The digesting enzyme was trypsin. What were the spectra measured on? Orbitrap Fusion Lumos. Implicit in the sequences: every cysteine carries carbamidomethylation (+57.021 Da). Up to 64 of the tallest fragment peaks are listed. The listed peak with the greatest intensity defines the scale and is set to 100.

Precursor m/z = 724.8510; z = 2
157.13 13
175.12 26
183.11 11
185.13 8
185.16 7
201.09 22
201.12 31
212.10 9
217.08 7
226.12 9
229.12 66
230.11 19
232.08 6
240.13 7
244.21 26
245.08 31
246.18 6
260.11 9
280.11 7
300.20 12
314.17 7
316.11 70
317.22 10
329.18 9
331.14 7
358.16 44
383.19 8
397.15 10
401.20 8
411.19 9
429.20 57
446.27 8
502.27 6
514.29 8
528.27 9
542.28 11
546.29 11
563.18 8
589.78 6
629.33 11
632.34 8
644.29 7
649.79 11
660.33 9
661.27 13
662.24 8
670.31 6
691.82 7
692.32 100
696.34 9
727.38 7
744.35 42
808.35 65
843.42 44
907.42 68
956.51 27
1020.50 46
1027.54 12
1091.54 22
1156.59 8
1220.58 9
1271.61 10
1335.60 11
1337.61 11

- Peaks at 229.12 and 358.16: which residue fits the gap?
  The two peaks differ by 129.04; this matches glutamate (E), residue mass 129.04.

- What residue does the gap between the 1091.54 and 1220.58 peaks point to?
  The match is glutamate (E): gap 129.04, residue mass 129.04.

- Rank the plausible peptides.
  - IDEALVDM[Oxidation]NDAVK [99%]

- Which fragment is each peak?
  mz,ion
316.11,internal DEA
907.42,y8
229.12,b2
808.35,y7
429.20,b4
1020.50,y9
843.42,y8-CH4SO
358.16,b3
744.35,y7-CH4SO
201.12,a2
956.51,y9-CH4SO
1091.54,y10
1027.54,y10-CH4SO
546.29,y5
542.28,b5
629.33,y6-CH4SO
1335.60,y12
317.22,y3
1271.61,y12-CH4SO
1220.58,y11
411.19,b4-H2O
1156.59,y11-CH4SO
401.20,a4
514.29,a5
314.17,internal EAL
246.18,y2

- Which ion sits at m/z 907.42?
  m/z 907.42 represents y8, namely the last 8 residues (VDMNDAVK), charge 1+.